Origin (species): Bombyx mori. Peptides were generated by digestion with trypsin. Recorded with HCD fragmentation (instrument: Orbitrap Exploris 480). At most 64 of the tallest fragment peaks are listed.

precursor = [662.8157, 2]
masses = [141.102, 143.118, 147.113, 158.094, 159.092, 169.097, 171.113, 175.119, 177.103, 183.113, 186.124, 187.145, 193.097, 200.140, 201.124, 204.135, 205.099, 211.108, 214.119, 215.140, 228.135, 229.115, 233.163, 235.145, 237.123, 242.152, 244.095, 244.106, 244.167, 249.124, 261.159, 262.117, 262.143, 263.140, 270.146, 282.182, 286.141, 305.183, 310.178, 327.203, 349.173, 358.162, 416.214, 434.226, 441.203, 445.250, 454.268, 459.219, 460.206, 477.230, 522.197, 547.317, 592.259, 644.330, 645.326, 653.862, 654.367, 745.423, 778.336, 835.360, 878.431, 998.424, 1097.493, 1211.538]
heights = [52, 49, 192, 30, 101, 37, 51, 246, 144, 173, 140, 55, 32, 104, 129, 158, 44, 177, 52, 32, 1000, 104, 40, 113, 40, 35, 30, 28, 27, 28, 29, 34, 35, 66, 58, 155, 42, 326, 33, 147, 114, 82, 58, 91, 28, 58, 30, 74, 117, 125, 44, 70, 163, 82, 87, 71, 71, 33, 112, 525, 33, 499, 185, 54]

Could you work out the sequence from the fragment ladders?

For precursor m/z 662.8157 and charge 2+: neutral mass 1323.617 Da.

From the C-terminus, the y series, with water plus one proton (19.018) as its origin:
y1 147.113: +128.095 = K
y2 262.143: +115.030 = D
y3 349.173: +87.030 = S
y4 477.230: +128.057 = Q
y5 592.259: +115.029 = D
y6 778.336: +186.077 = W
y7 835.360: +57.024 = G
y8 998.424: +163.064 = Y
y9 1097.493: +99.069 = V
y10 1211.538: +114.045 = N
Taking the last y ion from MH+ leaves 113.09 = L/I

Here is the b series, read from the N-terminus and starting from a proton (1.007):
b2 228.135: +227.128 = a gap (could be A + R, or L/I + N, or Q + V, in either order)
b3 327.203: +99.068 = V

It matches LNVYGWDQSDK, which is 1323.610 Da by calculation. The ladders do not distinguish L from I.

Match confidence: near certain, 99%
Peak assignments: y1+ (147.11); immonium W (159.09); internal NV-CO (186.12); a2+ (200.14); b2-NH3+ (211.11); internal NV (214.12); b2+ (228.14); internal VY-CO (235.15); internal DQ (244.10); internal GW (244.11); y2+ (262.14); internal VY (263.14); b3-NH3+ (310.18); b3+ (327.20); y3+ (349.17); y4-H2O+ (459.22); y4-NH3+ (460.21); y4+ (477.23); internal YGWD (522.20); y5+ (592.26); y6+ (778.34); y7+ (835.36); y8+ (998.42); y9+ (1097.49); y10+ (1211.54)